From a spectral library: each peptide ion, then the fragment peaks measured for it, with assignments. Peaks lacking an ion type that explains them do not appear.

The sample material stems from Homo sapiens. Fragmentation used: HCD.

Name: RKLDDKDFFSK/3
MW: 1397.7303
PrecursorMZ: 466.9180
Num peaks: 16
120.081 15 Imm-F
129.103 52 y1-H2O+
130.087 14 y1-NH3+
147.113 16 y1+
216.134 7 y2-H2O+
234.145 15 y2+
359.157 5 int. DDK
381.213 7 y3+
386.204 5 y6++
443.720 26 y7++
496.288 5 b4-NH3+
513.315 100 b4+
528.282 18 y4+
628.345 18 b5+
643.310 34 y5+
771.410 5 y6+
Match confidence: 99%

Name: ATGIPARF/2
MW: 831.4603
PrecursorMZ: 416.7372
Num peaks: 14
120.081 5 Imm-F
145.097 17 a2+
155.081 7 b2-H2O+
173.092 13 b2+
212.103 26 b3-H2O+
230.114 6 b3+
245.643 11 y4++
325.200 2 int. PAR
393.226 2 y3+
473.251 9 y4-NH3+
490.278 100 y4+
603.362 3 y5+
660.383 51 y6+
761.434 4 y7+
Match confidence: 99%